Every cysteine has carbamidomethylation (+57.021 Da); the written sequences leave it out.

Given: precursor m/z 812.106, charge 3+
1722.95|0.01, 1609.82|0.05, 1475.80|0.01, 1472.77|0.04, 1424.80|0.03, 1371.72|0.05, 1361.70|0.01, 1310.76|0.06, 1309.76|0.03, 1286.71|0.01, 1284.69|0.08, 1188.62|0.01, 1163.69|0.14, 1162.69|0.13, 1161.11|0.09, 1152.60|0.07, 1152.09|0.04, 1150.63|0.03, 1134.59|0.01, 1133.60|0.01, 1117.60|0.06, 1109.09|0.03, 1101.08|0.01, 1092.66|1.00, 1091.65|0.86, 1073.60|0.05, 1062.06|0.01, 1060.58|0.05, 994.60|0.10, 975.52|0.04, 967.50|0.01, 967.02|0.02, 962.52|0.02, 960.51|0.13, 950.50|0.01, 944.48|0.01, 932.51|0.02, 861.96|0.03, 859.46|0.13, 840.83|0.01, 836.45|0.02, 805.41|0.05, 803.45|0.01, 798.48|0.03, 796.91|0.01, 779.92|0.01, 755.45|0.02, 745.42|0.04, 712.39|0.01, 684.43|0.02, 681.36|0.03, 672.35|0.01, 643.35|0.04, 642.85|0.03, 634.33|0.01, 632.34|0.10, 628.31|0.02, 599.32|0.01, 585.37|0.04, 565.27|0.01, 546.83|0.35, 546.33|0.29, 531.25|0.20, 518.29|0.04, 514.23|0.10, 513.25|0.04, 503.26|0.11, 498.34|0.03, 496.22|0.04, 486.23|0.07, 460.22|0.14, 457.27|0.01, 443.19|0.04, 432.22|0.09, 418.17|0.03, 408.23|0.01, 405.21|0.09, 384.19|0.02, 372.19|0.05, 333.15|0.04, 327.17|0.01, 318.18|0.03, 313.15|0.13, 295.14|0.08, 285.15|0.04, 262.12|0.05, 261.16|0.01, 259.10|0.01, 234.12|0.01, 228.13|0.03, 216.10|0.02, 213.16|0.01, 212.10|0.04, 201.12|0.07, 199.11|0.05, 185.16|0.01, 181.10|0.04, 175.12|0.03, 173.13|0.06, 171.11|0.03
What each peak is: y9 = 960.51 | y8 = 859.46 | y6 = 632.34 | y4 = 405.21 | y22(2+) = 1161.11 | y12 = 1284.69 | b2 = 201.12 | y22-17(2+) = 1152.60 | y21(2+) = 1117.60 | a2 = 173.13 | b4 = 372.19 | y15(2+) = 805.41 | y20(2+) = 1060.58 | y10 = 1073.60 | y13 = 1371.72 | y15 = 1609.82 | y18(2+) = 975.52 | y7 = 745.42 | int. NGL = 285.15 | y12(2+) 13C = 643.35 | y14 = 1472.77 | y5 = 518.29 | y22-18(2+) = 1152.09 | y12(2+) = 642.85 | b13(2+) = 681.36 | b11 = 1150.63 | y16(2+) = 861.96 | y21-17(2+) = 1109.09 | y3 = 318.18 | b9 = 962.52 | b16-18(2+) = 836.45 | y18-17(2+) = 967.02 | b13 = 1361.70 | b18-17(2+) = 950.50 | y12-17(2+) = 634.33 | int. SNG = 259.10 | y2 = 261.16 | b11-17 = 1133.60 | b7 = 712.39 | b15-17(2+) = 779.92 | b6 = 599.32 | y15-17(2+) = 796.91 | b13-18(2+) = 672.35
Best candidate: ISNGLNLLHTSPNLTNLNLSGNK [high, 99%]
Modifications: none | Chemical formula: C104H176N32O35 | Theoretical neutral mass: 2433.2976 Da | Intensity explained: 28% | Backbone bonds with an ion: 20 of 22 | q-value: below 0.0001 | Organism: Nezara viridula | Precursor neutral mass: 2433.296 Da | Order taken from the database: P12-N13, N22-K23
Apparently also in the isolation window: PTNFAPPVNVSPLIR (2+, m/z 811.46): y1 = 175.12 | b2 = 199.11 | b3 = 313.15 | b4 = 460.22 | y4 = 498.34 | b5 = 531.25 | y5 = 585.37 | b6 = 628.31 | y7 = 798.48 | y9 = 994.60 | y10 = 1091.65 | y11 = 1162.69 | y12 = 1309.76

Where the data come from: The sample derives from Nezara viridula. Sample details: material: salivary glands; sex and stage: mature female; extract: soluble protein extract, trypsin digest. Proteolytic enzyme: trypsin. MS used: Q Exactive Plus.